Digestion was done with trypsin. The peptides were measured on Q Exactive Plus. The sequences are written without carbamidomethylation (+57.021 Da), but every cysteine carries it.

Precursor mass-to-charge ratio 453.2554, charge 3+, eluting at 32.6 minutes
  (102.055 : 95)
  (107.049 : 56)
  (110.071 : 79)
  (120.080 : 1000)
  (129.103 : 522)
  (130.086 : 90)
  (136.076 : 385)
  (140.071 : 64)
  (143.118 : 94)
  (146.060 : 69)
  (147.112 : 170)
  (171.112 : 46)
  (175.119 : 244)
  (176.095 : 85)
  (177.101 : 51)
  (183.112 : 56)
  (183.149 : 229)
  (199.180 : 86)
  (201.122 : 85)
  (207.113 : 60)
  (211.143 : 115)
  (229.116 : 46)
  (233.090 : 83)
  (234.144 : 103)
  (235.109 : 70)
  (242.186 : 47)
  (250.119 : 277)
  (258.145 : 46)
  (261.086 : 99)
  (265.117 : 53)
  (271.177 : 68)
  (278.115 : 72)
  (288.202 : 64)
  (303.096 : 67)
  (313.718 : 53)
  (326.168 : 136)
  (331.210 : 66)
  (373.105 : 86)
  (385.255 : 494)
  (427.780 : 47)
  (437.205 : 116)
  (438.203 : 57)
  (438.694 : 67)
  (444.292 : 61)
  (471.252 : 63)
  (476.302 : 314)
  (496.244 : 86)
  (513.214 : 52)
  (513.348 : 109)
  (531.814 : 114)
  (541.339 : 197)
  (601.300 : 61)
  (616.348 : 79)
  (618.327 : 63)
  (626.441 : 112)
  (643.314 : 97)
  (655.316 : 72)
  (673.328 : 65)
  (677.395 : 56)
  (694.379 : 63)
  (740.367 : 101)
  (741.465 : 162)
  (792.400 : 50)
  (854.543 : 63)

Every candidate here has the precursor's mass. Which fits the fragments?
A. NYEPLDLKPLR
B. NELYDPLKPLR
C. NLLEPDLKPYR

A, that is, NYEPLDLKPLR.

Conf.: 99%
Matched peaks:
y1 +R: 175.119
y2 +L: 288.202
y3 +P: 385.255
y4 +K: 513.348
y5 +L: 626.441
y5++: 313.718
y6 +D: 741.465
y7 +L: 854.543
y7++: 427.780
y8++ +P: 476.302
b2 +NY: 278.115
y2-NH3: 271.177
y9-H2O++: 531.814
b2-NH3: 261.086
a2: 250.119
internal-PLD: 326.168
Imm-E: 102.055
Imm-Y: 136.076